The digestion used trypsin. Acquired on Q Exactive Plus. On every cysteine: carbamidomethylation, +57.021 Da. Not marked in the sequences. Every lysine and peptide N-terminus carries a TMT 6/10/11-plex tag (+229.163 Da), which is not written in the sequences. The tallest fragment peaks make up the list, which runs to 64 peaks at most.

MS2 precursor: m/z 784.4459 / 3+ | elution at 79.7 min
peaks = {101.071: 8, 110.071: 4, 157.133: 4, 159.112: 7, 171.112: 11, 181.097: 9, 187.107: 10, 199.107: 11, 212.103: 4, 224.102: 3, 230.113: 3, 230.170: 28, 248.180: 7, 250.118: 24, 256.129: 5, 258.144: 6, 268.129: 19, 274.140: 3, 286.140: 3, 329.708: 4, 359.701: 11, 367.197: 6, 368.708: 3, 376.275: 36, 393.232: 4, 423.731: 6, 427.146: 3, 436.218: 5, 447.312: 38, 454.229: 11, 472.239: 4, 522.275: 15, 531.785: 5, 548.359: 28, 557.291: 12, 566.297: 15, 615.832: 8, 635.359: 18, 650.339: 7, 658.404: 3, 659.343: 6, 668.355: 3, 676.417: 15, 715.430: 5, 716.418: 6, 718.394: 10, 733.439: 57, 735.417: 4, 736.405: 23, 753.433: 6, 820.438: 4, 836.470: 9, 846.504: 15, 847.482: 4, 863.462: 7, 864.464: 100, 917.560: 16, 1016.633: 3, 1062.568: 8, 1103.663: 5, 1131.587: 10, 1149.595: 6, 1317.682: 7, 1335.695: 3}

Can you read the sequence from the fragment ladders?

The precursor at m/z 784.4459 with charge 3+ has a neutral mass of 2350.316 Da.

Take water plus a proton (19.018) as the start and read the y series from the C-terminus:
y1 376.275: +357.257 = K(+229.16)
y2 447.312: +71.037 = A
y3 548.359: +101.047 = T
y4 676.417: +128.058 = Q
y5 733.439: +57.022 = G
y7 917.560: +184.121 = a gap that fits A + L/I (order open)
y8 1016.633: +99.073 = V
y9 1103.663: +87.030 = S
MH+ minus the last y ion: 1247.66 = a gap, not read here

From a start of one proton (1.007), the b ions read from the N-terminal end:
b1 393.232: +392.225 = Y with the terminal +229.16
b2 522.275: +129.043 = E
b3 635.359: +113.084 = L/I
b4 736.405: +101.046 = T
b5 864.464: +128.059 = Q
b7 1062.568: +198.104 = a gap that fits P + T (order open)
b8 1149.595: +87.027 = S
b10 1335.695: +186.100 = a gap that fits S + V (order open)

The complement of y 1103.663 lies 99.07 from b 1149.595: V

These steps get as far as YELTQ<gap 198.104>SVSV<gap 184.121>GQTAK, leaving the gaps open. L = Leu or Ile.

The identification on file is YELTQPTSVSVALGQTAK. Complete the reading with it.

198.104 = PT (calculated 198.100)
184.121 = AL (calculated 184.121)
Total: 2350.315 Da calculated, 2350.316 Da from the precursor.

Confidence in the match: firm
Peaks accounted for: 101.07: imm Q | 159.11: SV-CO internal | 171.11: VA internal | 181.10: PT-H2O internal | 187.11: SV internal | 199.11: PT internal | 212.10: TQ-H2O internal | 230.11: TQ internal | 230.17: cleaved tag | 256.13: SVS-H2O internal | 258.14: SVA internal | 268.13: PTS-H2O internal | 274.14: SVS internal | 286.14: PTS internal | 329.71: y4-H2O^2 | 376.28: y1 | 393.23: b1 | 447.31: y2 | 472.24: ELTQ internal | 522.28: b2 | 548.36: y3 | 635.36: b3 | 658.40: y4-H2O | 676.42: y4 | 715.43: y5-H2O | 716.42: y5-NH3 | 718.39: b4-H2O | 733.44: y5 | 736.41: b4 | 836.47: a5 | 864.46: b5 | 917.56: y7 | 1016.63: y8 | 1062.57: b7 | 1103.66: y9 | 1131.59: b8-H2O | 1149.60: b8 | 1317.68: b10-H2O | 1335.70: b10